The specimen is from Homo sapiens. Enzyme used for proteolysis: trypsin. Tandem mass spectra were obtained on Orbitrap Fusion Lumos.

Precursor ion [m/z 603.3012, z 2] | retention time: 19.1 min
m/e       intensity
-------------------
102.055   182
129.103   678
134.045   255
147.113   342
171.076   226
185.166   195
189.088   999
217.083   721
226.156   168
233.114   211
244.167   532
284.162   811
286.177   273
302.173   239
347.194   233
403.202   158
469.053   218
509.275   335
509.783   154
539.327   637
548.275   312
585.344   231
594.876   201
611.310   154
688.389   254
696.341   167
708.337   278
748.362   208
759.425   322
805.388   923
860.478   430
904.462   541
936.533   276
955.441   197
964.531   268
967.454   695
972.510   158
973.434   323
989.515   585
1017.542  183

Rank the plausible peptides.
SEETADLLAEK
How sure: 99%

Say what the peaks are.
E immonium 102.055
y(1)-H2O 129.103
y(1) 147.113
a(2) 189.088
b(2) 217.083
y(3) 347.194
y(6) 688.389
y(7) 759.425
y(8) 860.478
y(9) 989.515
Likely co-fragmented peptide: STLVGHDTFTK/2 at m/z 603.31, with b(3) 302.173, y(5) 611.310, y(6) 748.362, y(7) 805.388, y(8) 904.462, y(9) 1017.542